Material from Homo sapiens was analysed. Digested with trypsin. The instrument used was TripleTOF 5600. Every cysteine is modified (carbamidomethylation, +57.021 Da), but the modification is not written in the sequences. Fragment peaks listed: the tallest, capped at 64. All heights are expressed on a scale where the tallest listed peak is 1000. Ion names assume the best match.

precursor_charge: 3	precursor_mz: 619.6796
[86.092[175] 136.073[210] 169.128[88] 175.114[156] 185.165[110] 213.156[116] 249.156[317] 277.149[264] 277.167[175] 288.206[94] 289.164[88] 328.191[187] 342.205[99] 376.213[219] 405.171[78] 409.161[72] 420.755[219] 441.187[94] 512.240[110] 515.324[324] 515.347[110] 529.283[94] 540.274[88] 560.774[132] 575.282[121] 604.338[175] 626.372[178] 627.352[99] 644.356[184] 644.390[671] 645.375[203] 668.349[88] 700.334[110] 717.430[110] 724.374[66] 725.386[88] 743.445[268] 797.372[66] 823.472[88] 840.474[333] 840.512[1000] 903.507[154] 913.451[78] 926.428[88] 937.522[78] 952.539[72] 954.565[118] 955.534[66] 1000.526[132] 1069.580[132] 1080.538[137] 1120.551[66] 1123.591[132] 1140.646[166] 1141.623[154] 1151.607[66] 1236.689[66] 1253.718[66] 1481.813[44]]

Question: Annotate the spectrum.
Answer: {"y7": 840.512, "y5": 644.390, "y6": 743.445, "y7^2": 420.755, "imm. Y": 136.073, "int(VLD)": 328.191, "y5-18": 626.372, "b5": 604.338, "b8": 903.507, "y10-17": 1123.591, "b9-17": 1000.526, "y9": 1069.580, "y8": 954.565, "b6": 717.430, "int(LDI)": 342.205, "y11^2": 627.352, "y2": 288.206, "y7-17": 823.472, "y8-17": 937.522, "y11-17": 1236.689, "y11": 1253.718, "y13": 1481.813}

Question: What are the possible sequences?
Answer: YLVLDIADNPVENIIR (0.99)

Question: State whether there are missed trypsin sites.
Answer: No missed cleavages.

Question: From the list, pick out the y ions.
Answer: y2, y5, y6, y7, y8, y9, y11 and y13.

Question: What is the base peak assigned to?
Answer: m/z 840.512: y7, the last 7 residues (PVENIIR), charge 1+.